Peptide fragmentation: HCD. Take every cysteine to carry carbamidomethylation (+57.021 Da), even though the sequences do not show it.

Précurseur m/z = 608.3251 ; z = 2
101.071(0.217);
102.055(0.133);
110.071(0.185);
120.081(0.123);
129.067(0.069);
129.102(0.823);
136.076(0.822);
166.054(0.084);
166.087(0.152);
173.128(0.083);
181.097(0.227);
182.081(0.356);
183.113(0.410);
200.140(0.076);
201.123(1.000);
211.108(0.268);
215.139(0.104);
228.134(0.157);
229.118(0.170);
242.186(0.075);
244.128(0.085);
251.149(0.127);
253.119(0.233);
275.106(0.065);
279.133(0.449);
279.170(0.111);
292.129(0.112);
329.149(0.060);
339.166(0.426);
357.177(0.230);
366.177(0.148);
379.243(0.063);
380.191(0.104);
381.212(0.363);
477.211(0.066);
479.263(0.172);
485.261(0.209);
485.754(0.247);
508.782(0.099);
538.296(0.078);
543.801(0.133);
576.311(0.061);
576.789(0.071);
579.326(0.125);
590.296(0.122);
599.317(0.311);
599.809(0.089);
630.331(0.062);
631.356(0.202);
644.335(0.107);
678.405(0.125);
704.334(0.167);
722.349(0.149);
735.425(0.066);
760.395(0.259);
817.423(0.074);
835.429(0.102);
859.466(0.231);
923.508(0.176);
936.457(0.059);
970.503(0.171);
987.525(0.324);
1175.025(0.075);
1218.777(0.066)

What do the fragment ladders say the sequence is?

Precursor m/z = 608.3251, charge = 2+, neutral mass = 1214.636 Da.

The y-ion series, read from the C-terminus, with a start of 19.018 (water plus a proton):
y1 182.081: +163.063 = Y
y2 253.119: +71.038 = A
y3 381.212: +128.093 = K
y5 631.356: +250.144 = a gap, perhaps H + L/I
y6 760.395: +129.039 = E
y7 859.466: +99.071 = V
y8 987.525: +128.059 = Q
Subtract the last y ion from the whole peptide (MH+): 228.12 = a gap, perhaps D + L/I, or E + V

b-ion ladder, read starting at the N-terminus, from a single proton (1.007):
b2 229.118: +228.111 = a gap, perhaps D + L/I, or E + V, or M + P
b3 357.177: +128.059 = Q
b? 722.349: +365.172 = a gap of unknown composition
b? 835.429: +113.080 = L/I
Spacing between the final b ion and MH+ minus water: 362.20 = a gap of unknown composition

Across the two ladders, b 722.349 to the complement of y 631.356: 137.05 = H

Reading, N- to C-terminus: [gap 228.111]QVEHLKAY (unresolved stretches are given as masses). Leu and Ile weigh the same, so both are written L.

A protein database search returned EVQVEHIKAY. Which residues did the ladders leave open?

EV weighs 228.111, for the gap of 228.111.
Peptide mass: 1214.630 Da (calculated).

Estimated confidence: 0.90
Peak labels: 101.071 = Imm-Q, 102.055 = a1, 110.071 = Imm-H, 136.076 = Imm-Y, 182.081 = y1, 200.140 = internal-KA, 201.123 = a2, 211.108 = b2-H2O, 228.134 = internal-VQ, 229.118 = b2, 242.186 = internal-IK, 251.149 = internal-HI, 253.119 = y2, 339.166 = b3-H2O, 357.177 = b3, 366.177 = internal-VEH, 379.243 = internal-HIK, 380.191 = internal-EHI, 381.212 = y3, 479.263 = internal-VEHI, 485.261 = y8-H2O++, 485.754 = y8-NH3++, 508.782 = b9-H2O++, 543.801 = y9++, 599.317 = p-H2O++, 599.809 = p-NH3++, 631.356 = y5, 704.334 = b6-H2O, 722.349 = b6, 760.395 = y6, 817.423 = b7-H2O, 835.429 = b7, 859.466 = y7, 970.503 = y8-NH3, 987.525 = y8